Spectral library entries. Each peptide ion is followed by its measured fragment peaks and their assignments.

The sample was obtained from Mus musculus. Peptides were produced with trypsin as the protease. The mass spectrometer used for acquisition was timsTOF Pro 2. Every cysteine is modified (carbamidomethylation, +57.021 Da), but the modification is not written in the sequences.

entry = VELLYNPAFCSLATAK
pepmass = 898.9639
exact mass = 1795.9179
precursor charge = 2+
(201.123 5) [a2]
(229.117 21) [b2]
(233.090 5)
(263.134 5)
(283.141 5) [int. NPA]
(337.113 7)
(342.199 91) [b3]
(343.196 9)
(356.213 6)
(357.216 10)
(390.234 6) [y4]
(391.201 6)
(409.279 8)
(411.221 6)
(419.267 5)
(441.225 6)
(451.206 5)
(455.285 26) [b4]
(461.288 5)
(503.312 6) [y5]
(504.280 5) [int. LLYN]
(505.265 10)
(519.282 7) [int. ELLY]
(524.303 7)
(564.310 17)
(573.266 6)
(576.355 5)
(590.293 6) [y11++]
(590.353 22) [y6]
(618.349 18) [b5]
(636.337 5)
(697.345 6)
(701.300 6)
(704.404 7)
(715.362 14) [b6-NH3]
(732.392 22) [b6]
(745.384 6)
(750.379 17) [y7]
(763.333 8)
(776.356 7)
(785.407 6)
(835.398 8)
(849.415 7)
(858.325 6)
(866.877 5)
(867.400 61)
(869.386 5)
(872.128 5)
(876.462 7)
(891.918 7)
(892.375 7)
(927.391 8)
(968.490 8) [y9]
(1047.517 7) [y10-H2O]
(1065.537 100) [y10]
(1067.561 11)
(1179.587 44) [y11]
(1180.588 64) [y11 iso1]
(1182.589 6)
(1342.647 30) [y12]
(1344.675 5)
(1443.649 5)
(1455.727 6) [y13]
(1456.722 7) [y13 iso1]
Certainty: very high, 99%

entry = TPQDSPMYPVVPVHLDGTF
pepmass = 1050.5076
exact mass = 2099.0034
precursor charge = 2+
(341.143 7) [int. PQD]
(392.166 7) [int. PMY]
(442.192 34) [b4]
(443.189 7)
(501.226 6) [a5]
(511.212 27) [b5-H2O]
(529.222 73) [b5]
(542.196 5)
(552.265 4) [y5]
(562.290 9)
(564.298 5)
(687.352 5) [int. PMYPVV]
(689.331 26) [y6]
(690.324 12)
(720.360 9)
(757.316 26) [b7]
(771.386 4)
(774.886 12) [b14++]
(791.352 5)
(814.404 6)
(819.335 5)
(830.419 4)
(831.422 11) [b15++]
(868.444 4)
(885.443 100) [y8]
(888.934 15) [b16++]
(892.390 17) [a8]
(902.375 23) [b8-H2O]
(918.333 4)
(918.457 6)
(920.381 67) [b8]
(951.459 7) [y17++]
(951.968 10) [y17++ iso1]
(958.964 8) [b18-H2O++]
(967.961 13) [b18++]
(968.475 14)
(984.489 4)
(984.512 15) [y9]
(986.517 11)
(999.986 16) [y18++]
(1000.988 23)
(1001.195 4)
(1001.474 4)
(1029.495 4)
(1033.498 10)
(1041.506 16) [precursor-H2O++]
(1042.007 39) [precursor-NH3++]
(1115.524 4)
(1116.497 13) [b10]
(1162.619 4) [y11-H2O]
(1180.637 79) [y11]
(1197.559 6) [b11-H2O]
(1215.565 27) [b11]
(1216.576 42)
(1254.625 6)
(1343.692 6) [y12]
(1343.717 7)
(1344.707 10)
(1345.694 5)
(1411.689 5) [b13]
(1412.694 6) [b13 iso1]
(1554.785 4)
(1571.795 25) [y14]
(1660.841 4)
Certainty: very high, 99%